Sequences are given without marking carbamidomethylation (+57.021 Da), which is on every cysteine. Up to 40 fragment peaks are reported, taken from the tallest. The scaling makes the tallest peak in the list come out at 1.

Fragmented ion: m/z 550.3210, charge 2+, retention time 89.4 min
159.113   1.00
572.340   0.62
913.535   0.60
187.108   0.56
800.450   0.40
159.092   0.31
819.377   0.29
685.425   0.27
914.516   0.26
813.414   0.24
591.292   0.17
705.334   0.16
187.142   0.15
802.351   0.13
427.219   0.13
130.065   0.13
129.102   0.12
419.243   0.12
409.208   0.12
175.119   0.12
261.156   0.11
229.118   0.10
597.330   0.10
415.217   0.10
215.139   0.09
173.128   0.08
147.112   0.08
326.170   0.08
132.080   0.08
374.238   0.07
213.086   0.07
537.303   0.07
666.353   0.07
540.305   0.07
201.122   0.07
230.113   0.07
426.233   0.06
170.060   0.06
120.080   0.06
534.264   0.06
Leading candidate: SVLDLPSGALK, confident, 99%
Modifications: none
Chemical formula: C49H86N12O16
Calculated monoisotopic mass: 1098.6285 Da
Share of listed intensity explained: 54%
Backbone bonds with an ion: 5 of 10
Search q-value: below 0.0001
Order not shown by the fragments: S1-V2, P6-L10
Ion assignments: 129.102 (y1-H2O); 147.112 (y1); 159.113 (a2); 187.108 (b2); 201.122 (internal LD-CO); 229.118 (internal LD); 326.170 (internal DLP); 415.217 (b4); 426.233 (internal PSGAL); 572.340 (y6); 685.425 (y7); 800.450 (y8); 913.535 (y9)

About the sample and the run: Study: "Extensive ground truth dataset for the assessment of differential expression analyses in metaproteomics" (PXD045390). The protease here was trypsin. Acquired on Orbitrap Exploris 480 with HCD.